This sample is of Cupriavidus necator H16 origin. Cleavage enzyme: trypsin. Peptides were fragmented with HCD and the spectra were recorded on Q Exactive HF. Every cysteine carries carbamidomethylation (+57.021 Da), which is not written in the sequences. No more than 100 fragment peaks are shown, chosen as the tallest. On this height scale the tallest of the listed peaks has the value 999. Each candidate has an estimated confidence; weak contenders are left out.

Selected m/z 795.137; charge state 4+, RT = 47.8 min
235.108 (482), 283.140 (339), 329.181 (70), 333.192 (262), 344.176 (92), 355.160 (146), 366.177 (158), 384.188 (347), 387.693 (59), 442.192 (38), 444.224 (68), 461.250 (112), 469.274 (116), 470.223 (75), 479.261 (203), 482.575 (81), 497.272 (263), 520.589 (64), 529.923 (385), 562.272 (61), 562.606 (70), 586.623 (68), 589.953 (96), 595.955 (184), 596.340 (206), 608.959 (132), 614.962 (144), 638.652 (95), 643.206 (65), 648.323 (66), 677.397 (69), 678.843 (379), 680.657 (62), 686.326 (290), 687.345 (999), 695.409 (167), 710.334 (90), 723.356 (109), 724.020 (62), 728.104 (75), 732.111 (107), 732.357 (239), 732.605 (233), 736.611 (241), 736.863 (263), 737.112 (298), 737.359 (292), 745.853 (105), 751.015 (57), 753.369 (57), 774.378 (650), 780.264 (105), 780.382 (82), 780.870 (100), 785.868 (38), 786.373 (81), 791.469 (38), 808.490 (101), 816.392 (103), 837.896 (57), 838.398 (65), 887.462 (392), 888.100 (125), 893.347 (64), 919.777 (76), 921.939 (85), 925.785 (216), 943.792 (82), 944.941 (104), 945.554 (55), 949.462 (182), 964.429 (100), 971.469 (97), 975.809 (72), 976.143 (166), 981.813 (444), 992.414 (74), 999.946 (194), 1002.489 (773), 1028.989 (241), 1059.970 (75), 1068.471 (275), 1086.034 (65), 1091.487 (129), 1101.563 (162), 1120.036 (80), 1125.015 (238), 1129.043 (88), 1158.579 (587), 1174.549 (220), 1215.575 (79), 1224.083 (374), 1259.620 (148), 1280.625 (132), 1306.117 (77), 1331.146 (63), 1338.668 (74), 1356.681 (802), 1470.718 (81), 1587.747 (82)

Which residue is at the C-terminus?
Lysine, written K.

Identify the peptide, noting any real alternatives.
1. SFPANTIVVLHACCHNPTGVDLSPEQWK [near certain, 99%]

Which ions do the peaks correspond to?
y(2) +WK	333.19
y(3) +Q	461.25
y(5) +PE	687.35
y(5)²⁺	344.18
y(6) +S	774.38
y(6)²⁺	387.69
y(7) +L	887.46
y(8) +D	1002.49
y(9) +V	1101.56
y(10) +G	1158.58
y(11) +T	1259.62
y(12) +P	1356.68
y(12)²⁺	678.84
y(13) +N	1470.72
y(16)²⁺ +CCH	964.43
y(17)²⁺ +A	999.95
y(18)²⁺ +H	1068.47
y(19)²⁺ +L	1125.02
y(20)²⁺ +V	1174.55
y(21)²⁺ +V	1224.08
y(21)³⁺	816.39
y(22)²⁺ +I	1280.63
y(23)²⁺ +T	1331.15
y(24)³⁺ +N	925.79
y(25)³⁺ +A	949.46
y(26)³⁺ +P	981.81
y(26)⁴⁺	736.61
b(2) +SF	235.11
y(3)-NH3	444.22
y(12)-H2O	1338.67
y(21)-NH3²⁺	1215.58
int. PAN	283.14
int. NTI	329.18
int. PEQ	355.16
int. PANT	384.19
int. SPEQ	442.19
int. PTGVD	470.22
int. PANTI	497.27
int. PANTIV	596.34
y(26)⁴⁺ 13C	736.86
y(26)⁴⁺ 13C2	737.11
y(26)⁴⁺ 13C3	737.36